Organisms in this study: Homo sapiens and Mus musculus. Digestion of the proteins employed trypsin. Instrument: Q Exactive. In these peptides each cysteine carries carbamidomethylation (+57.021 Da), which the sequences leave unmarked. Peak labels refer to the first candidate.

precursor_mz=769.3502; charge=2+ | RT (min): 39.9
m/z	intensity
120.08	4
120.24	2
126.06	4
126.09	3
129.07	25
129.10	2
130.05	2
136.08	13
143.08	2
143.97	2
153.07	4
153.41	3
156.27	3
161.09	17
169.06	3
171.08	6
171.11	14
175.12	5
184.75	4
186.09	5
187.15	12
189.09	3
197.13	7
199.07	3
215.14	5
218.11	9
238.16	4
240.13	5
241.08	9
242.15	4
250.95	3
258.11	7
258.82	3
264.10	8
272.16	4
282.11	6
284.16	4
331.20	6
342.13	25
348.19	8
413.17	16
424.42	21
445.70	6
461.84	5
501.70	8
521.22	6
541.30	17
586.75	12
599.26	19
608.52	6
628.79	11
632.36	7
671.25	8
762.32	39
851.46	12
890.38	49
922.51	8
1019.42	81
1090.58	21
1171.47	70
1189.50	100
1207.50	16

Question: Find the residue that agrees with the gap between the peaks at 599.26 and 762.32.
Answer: Gap: 163.06 | Match: tyrosine (Y) | Residue mass: 163.06

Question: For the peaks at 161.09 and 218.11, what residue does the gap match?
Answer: The two peaks differ by 57.02; this matches glycine (G), residue mass 57.02.

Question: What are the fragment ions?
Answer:
| m/z | ion |
|---|---|
| 120.08 | F immonium |
| 129.07 | internal GA |
| 136.08 | Y immonium |
| 143.08 | y2-H2O |
| 161.09 | y2 |
| 169.06 | b2-NH3 |
| 171.08 | internal ST-H2O |
| 171.11 | internal IG |
| 186.09 | b2 |
| 187.15 | internal TI-CO |
| 189.09 | internal ST |
| 197.13 | internal TI-H2O |
| 215.14 | internal TI |
| 218.11 | y3 |
| 242.15 | internal IGA |
| 258.11 | internal QE |
| 272.16 | internal TIG |
| 331.20 | y4 |
| 445.70 | b7^2+ |
| 501.70 | b8-NH3^2+ |
| 599.26 | b5 |
| 762.32 | b6 |
| 890.38 | b7 |
| 1019.42 | b8 |
| 1189.50 | b10-H2O |
| 1207.50 | b10 |

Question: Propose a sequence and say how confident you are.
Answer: GQFHEYQESTIGAA
Estimated confidence: 99%